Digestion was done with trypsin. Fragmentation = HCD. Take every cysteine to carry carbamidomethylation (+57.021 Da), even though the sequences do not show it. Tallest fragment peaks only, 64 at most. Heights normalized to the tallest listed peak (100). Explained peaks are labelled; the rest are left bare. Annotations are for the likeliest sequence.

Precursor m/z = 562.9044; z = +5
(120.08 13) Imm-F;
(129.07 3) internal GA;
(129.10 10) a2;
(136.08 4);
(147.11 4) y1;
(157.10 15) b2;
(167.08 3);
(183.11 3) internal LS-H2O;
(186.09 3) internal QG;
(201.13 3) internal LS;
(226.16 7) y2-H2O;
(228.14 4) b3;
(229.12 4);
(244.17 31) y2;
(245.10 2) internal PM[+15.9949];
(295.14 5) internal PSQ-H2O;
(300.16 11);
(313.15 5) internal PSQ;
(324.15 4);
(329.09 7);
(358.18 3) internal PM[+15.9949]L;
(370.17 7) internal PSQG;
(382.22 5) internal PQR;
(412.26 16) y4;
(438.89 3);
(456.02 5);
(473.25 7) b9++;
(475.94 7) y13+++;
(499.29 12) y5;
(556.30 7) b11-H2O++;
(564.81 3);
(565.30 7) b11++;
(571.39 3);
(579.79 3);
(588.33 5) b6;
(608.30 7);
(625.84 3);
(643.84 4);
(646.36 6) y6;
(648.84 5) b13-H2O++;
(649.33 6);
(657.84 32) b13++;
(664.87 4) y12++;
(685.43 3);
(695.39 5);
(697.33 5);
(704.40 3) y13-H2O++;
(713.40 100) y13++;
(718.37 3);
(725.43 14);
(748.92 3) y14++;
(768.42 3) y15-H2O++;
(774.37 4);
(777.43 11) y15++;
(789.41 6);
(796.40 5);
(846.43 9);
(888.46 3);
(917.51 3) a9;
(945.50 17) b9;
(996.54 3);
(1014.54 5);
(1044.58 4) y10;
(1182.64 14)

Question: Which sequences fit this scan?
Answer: VGAGFRPM[+15.9949]LPSQGAPQRPLSTFSPAPK [firm]

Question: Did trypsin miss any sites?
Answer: Missed sites: 0.

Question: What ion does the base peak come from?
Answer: The peak at m/z 713.40 is assigned to y13++, which represents the last 13 residues (PQRPLSTFSPAPK), charge 2+.

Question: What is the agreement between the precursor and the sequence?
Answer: The deviation from the calculated m/z of 562.9012 is +5.6 ppm.

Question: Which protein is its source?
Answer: Transcription factor 19 (TCF19, Q9Y242), residues 145 to 171.